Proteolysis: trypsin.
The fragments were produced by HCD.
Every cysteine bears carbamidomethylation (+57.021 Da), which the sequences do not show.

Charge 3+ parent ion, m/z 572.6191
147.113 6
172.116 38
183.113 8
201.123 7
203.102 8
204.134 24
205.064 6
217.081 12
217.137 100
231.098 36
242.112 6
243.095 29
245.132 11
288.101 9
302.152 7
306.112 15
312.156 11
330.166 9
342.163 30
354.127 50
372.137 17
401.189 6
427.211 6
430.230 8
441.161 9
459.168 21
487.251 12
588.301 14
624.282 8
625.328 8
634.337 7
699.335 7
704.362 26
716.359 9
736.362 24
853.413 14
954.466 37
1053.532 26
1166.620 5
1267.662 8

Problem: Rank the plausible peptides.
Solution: MIGM[+15.9949]TLVTHQTGPEGK
Confidence in the match: confident

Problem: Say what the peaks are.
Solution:
ion	m/z
y1	147.11
y2	204.13
y4	430.23
y5	487.25
y6	588.30
y7	716.36
y8	853.41
y8^2	427.21
y9	954.47
y10	1053.53
y11	1166.62
y12	1267.66
y12^2	634.34
y14^2	736.36
b2	245.13
b3	302.15
y7-NH3	699.34
y12-H2O^2	625.33
y14-CH4SO^2	704.36
a2	217.14
internal VT-H2O	183.11
internal VT	201.12
internal GM[+15.9949]	205.06
internal GM[+15.9949]T-H2O	288.10
internal GM[+15.9949]T	306.11

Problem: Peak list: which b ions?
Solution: b2 and b3.